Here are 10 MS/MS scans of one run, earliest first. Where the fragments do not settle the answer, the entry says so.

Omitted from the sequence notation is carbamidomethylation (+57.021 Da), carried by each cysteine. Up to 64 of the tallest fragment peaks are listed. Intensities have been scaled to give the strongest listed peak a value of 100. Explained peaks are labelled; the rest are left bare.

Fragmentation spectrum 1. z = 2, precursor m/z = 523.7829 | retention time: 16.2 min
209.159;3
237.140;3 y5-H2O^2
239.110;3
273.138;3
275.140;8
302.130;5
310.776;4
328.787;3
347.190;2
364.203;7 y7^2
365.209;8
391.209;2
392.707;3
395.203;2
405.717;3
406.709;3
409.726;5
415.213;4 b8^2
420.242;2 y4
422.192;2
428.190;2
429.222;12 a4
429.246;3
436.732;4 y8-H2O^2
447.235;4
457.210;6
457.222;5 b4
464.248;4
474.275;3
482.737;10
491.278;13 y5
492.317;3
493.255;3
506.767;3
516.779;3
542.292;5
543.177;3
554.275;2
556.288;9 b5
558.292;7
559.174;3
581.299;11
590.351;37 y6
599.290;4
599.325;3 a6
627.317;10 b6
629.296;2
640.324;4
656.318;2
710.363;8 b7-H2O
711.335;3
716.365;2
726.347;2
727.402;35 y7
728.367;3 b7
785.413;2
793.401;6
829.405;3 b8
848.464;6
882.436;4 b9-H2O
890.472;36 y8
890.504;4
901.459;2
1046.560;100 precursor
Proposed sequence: GVYHVATTAK
Confidence: 99%
Mods: none; Precursor neutral mass: 1045.551 Da; Order not fixed by the main ion series: G1-V2, A9-K10

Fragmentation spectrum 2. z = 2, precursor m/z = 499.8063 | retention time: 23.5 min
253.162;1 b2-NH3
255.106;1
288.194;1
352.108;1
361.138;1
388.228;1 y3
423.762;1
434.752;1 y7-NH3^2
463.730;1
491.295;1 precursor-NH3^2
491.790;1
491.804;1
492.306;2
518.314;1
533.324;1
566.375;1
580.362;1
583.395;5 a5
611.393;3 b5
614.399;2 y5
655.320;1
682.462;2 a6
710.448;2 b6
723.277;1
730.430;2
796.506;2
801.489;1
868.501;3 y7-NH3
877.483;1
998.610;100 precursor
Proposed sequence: LRDLIVNR
Confidence: 60%
Lower-ranked matches: other, probability 40%
Precursor neutral mass: 997.598 Da

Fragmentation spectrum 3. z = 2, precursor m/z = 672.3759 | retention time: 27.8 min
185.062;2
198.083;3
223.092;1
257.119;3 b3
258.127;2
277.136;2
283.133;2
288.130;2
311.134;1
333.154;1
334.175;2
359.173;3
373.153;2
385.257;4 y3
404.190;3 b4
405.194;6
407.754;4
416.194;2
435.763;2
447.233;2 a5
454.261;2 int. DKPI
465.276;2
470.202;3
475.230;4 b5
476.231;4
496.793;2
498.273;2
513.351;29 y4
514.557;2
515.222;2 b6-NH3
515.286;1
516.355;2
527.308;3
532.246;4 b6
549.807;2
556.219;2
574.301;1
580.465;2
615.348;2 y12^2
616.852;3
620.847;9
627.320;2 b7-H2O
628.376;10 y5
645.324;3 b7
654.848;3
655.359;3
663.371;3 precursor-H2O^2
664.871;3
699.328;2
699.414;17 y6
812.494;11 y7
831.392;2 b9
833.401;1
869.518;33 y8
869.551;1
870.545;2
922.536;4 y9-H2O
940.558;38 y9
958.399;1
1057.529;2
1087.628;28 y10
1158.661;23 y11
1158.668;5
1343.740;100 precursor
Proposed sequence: NAAFAGLADKPIR
Confidence: 99%
Mods: none; Precursor neutral mass: 1342.737 Da; Order not fixed by the main ion series: P11-R13

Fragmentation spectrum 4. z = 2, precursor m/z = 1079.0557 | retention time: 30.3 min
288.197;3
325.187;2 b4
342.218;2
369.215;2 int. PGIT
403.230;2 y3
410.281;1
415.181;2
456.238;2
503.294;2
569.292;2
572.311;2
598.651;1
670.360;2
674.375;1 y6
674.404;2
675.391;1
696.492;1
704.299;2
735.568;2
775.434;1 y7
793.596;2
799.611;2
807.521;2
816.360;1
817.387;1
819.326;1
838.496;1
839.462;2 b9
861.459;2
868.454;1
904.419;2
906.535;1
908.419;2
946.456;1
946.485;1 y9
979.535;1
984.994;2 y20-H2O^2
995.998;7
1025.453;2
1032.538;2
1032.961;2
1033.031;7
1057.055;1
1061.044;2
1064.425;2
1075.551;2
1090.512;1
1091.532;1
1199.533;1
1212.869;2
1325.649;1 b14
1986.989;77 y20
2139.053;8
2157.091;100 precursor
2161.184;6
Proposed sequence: AVPGITSNVNNGSNGTATVDLR
Confidence: 80%
Lower-ranked matches: other, probability 20%
Precursor neutral mass: 2156.097 Da

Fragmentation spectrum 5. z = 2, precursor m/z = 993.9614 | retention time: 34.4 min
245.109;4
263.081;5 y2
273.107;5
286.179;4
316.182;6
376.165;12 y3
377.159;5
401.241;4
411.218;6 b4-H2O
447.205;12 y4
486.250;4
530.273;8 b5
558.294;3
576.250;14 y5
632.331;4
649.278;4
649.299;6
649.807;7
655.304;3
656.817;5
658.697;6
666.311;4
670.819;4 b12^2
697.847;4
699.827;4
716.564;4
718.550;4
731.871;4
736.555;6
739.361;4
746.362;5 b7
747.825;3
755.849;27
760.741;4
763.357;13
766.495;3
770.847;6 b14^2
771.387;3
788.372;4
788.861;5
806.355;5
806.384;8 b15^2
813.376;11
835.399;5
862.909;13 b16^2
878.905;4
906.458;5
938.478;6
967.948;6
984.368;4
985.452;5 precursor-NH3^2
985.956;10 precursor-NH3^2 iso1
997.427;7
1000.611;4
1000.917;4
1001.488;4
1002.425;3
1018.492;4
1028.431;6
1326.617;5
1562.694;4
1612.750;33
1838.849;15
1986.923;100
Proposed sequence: VDTLTDTQDHLTAEALDE
Confidence: 70%
Lower-ranked matches: other, probability 30%
Precursor neutral mass: 1985.908 Da

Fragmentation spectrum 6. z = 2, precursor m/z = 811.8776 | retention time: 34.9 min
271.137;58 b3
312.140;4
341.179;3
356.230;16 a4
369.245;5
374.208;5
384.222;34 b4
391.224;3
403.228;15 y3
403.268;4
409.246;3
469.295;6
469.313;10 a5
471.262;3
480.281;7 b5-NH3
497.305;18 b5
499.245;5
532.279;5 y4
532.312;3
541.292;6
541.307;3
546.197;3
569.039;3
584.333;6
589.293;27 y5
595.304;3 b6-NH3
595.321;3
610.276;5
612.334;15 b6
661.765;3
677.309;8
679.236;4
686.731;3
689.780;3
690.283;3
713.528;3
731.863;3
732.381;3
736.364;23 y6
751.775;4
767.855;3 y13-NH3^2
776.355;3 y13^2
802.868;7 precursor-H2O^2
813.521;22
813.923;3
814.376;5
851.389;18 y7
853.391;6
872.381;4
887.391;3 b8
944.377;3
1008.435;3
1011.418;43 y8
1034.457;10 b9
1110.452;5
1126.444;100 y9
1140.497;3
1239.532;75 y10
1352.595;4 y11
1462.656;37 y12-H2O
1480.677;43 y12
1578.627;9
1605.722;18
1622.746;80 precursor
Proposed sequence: AAQILDCDFGEVER
Confidence: 99%
Mods: only the fixed ones; Precursor neutral mass: 1621.741 Da; Order not fixed by the main ion series: V12-R14

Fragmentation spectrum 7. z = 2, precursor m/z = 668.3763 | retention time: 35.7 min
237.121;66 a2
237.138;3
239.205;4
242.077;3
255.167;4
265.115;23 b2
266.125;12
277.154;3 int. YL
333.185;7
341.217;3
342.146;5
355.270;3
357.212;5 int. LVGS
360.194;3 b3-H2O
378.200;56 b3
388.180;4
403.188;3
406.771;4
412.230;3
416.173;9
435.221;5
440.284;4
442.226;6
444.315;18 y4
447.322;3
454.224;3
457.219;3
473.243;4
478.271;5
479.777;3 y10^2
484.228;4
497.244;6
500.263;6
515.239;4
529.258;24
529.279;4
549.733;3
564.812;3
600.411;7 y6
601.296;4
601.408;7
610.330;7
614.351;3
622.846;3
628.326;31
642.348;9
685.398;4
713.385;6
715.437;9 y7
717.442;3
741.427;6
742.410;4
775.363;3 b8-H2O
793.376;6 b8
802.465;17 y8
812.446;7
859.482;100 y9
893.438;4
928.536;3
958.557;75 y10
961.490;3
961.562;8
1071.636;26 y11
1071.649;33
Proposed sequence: TYLVGSDGVIIAK
Confidence: 99%
Mods: none; Precursor neutral mass: 1334.738 Da; Order not fixed by the main ion series: T1-Y2, I10-K13

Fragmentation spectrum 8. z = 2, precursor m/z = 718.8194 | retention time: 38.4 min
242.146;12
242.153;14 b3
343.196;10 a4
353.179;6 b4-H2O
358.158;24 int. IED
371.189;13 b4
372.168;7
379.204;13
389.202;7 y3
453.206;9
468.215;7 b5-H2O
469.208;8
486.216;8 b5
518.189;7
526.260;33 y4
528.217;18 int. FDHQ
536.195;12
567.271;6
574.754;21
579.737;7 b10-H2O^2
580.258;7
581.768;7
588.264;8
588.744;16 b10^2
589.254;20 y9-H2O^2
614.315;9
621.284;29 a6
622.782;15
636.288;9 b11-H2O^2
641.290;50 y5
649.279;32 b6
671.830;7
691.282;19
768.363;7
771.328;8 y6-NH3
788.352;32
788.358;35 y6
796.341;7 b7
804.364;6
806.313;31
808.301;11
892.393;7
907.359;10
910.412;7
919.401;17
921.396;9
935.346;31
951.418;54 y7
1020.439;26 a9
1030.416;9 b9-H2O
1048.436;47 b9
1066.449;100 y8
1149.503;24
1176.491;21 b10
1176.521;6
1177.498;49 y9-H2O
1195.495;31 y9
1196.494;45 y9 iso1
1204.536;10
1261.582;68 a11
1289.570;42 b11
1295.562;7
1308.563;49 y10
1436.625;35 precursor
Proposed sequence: GAIEDYFDHQIE
Confidence: 99%
Mods: none; Precursor neutral mass: 1435.624 Da; Order not fixed by the main ion series: G1-A2

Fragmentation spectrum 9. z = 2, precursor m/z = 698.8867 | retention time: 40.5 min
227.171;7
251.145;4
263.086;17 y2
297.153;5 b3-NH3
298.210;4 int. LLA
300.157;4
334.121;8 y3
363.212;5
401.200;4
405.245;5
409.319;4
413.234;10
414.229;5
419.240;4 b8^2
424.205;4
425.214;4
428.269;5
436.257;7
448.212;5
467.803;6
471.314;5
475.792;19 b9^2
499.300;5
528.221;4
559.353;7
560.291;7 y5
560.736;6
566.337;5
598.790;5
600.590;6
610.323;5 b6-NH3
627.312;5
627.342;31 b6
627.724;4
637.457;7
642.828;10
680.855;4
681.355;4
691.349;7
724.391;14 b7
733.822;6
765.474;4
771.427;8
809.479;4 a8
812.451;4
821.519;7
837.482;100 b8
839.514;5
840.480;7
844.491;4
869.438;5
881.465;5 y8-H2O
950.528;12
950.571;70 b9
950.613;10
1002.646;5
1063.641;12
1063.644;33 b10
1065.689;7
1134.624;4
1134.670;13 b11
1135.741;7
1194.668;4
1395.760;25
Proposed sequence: KGQLAEPILLADE
Confidence: 99%
Mods: none; Precursor neutral mass: 1395.759 Da; Order not fixed by the main ion series: K1-E6, D12-E13

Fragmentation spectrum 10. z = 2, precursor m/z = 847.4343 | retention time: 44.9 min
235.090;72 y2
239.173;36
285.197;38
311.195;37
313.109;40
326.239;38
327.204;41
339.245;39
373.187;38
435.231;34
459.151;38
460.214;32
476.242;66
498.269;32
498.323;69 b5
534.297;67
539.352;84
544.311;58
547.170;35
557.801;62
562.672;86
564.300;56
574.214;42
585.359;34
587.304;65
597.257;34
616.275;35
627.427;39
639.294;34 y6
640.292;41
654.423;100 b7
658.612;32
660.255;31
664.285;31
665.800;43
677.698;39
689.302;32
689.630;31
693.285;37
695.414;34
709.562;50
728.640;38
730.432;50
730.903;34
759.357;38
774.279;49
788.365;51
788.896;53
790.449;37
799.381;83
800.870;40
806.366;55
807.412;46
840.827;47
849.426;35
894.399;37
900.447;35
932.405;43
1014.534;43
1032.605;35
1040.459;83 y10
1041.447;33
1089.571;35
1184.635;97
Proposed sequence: VALITGVTGQDGAYLSE
Confidence: 60%
Lower-ranked matches: other, probability 40%
Precursor neutral mass: 1692.854 Da

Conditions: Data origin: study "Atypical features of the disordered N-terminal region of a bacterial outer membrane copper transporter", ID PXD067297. Species sampled: Caulobacter vibrioides NA1000. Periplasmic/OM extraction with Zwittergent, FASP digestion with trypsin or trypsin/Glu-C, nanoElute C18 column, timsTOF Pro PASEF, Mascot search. Sample details: strain: NA1000; medium: PYE. Cleaved with trypsin. Mass spectrometer used: timsTOF Pro.